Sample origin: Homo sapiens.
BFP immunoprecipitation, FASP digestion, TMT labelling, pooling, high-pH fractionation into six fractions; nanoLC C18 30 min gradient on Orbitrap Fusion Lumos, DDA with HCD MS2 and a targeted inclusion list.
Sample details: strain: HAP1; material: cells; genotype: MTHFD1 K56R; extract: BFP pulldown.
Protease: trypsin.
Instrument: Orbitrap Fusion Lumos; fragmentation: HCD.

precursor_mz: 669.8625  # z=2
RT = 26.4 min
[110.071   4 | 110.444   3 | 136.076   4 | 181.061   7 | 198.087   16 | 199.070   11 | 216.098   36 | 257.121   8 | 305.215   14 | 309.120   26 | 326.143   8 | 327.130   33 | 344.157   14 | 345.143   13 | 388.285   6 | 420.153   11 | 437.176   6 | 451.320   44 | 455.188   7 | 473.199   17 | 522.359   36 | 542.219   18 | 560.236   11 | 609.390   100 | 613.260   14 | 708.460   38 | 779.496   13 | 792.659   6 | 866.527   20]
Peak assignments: 451.32 y(1)+ +K[TMTpro], 522.36 y(2)+ +A, 609.39 y(3)+ +S, 708.46 y(4)+ +V, 779.50 y(5)+ +A, 866.53 y(6)+ +S, 345.14 b(3)+ +[Acetyl]-SSQ, 473.20 b(4)+ +Q, 560.24 b(5)+ +S, 199.07 b(2)-H2O+, 327.13 b(3)-H2O+, 455.19 b(4)-H2O+, 542.22 b(5)-H2O+, 613.26 b(6)-H2O+, 198.09 int. SQ-H2O, 216.10 int. SQ, 326.14 int. SQQ-H2O, 344.16 int. SQQ, 305.22 tag ion
Peptide matches:
1) [Acetyl]-SSQQSAVSAK[TMTpro] 0.99
Formula: C49[13C]7H96N14[15N]2O21; Theoretical neutral mass: 1337.7111 Da; Share of listed intensity explained: 85%; Bond coverage: 7 of 9; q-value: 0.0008; Species: Homo sapiens; Measured neutral mass: 1337.710 Da; Order not shown by the fragments: S1-Q3